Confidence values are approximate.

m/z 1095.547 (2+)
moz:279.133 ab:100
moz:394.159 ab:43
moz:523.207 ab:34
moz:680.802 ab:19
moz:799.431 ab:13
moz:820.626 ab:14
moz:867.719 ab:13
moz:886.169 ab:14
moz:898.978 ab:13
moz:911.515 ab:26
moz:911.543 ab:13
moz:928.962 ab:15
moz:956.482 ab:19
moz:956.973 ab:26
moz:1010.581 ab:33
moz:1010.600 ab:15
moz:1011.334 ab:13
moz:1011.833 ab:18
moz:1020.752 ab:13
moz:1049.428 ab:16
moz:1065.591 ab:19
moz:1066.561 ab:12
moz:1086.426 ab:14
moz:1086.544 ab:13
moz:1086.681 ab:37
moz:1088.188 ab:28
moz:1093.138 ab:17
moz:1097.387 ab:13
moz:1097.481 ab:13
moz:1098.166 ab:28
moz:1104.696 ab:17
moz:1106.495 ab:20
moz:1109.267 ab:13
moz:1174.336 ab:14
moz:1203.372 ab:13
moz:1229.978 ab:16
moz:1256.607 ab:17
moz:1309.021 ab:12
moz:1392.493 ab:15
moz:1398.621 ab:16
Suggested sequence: VEEAKQILVGDIGDTVEDPY (strong, 90%)
Monoisotopic mass: 2189.0740 Da | Matched intensity: 34% | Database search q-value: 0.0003 | Species: Mus musculus | Stretches of unproven order: V1-L8, G10-V16, P19-Y20
Identified fragments:
279.133	y2 +PY
394.159	y3 +D
523.207	y4 +E
911.515	b8
1010.581	b9 +V
898.978	b17^2+
956.482	b18^2+ +D
1086.544	parent-H2O^2+

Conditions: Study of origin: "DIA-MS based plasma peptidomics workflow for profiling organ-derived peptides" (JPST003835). Origin (species): Mus musculus. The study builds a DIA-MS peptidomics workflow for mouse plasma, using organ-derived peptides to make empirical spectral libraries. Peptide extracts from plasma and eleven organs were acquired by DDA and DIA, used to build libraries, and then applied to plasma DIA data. Recorded for this sample: material: muscle; extract: endogenous peptide extract. Protease treatment was omitted before the peptides were measured. Data acquired on timsTOF HT.